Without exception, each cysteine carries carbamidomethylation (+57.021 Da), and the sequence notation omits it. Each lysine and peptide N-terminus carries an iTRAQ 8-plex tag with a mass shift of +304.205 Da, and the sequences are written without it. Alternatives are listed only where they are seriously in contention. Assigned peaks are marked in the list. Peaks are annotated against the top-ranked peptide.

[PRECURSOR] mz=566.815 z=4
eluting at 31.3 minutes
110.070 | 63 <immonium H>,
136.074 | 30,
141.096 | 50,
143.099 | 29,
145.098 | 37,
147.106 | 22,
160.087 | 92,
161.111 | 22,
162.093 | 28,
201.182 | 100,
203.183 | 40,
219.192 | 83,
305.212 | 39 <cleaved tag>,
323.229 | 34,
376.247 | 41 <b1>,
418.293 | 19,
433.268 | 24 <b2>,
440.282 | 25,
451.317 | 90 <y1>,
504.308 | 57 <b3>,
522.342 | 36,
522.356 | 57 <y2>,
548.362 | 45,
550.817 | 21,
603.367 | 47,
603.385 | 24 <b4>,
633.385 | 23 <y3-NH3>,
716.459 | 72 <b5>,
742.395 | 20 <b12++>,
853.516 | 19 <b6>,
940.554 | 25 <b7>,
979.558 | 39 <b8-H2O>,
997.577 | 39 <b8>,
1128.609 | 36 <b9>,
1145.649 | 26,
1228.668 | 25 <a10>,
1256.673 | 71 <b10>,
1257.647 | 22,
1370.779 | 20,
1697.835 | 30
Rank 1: AGAVLHSGMQINMQAK (0.99)
Mods: only the fixed ones | Formula: C83[13C]14H166N28[15N]2O27S2 | Theoretical neutral mass: 2263.2391 Da | Explained intensity: 47% | Bonds covered: 13 of 15 | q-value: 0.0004 | Protein's organism: Mus musculus | Residues whose order the peaks leave open: I11-N12, M13-Q14

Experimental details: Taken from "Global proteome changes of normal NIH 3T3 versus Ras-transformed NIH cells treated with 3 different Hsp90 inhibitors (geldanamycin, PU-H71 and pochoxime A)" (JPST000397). The origin of the sample is Mus musculus. Sample conditions: material: cultured fibroblast cells; time: 24 h treatment; medium: DMEM with 10% fetal bovine serum; mixed in run: normal NIH-3T3 and Ras-transformed NIH-3T3 cells treated with vehicle (DMSO), geldanamycin, PU-H71 or pochoxime A. Digestion protease: trypsin. Run on TripleTOF 5600.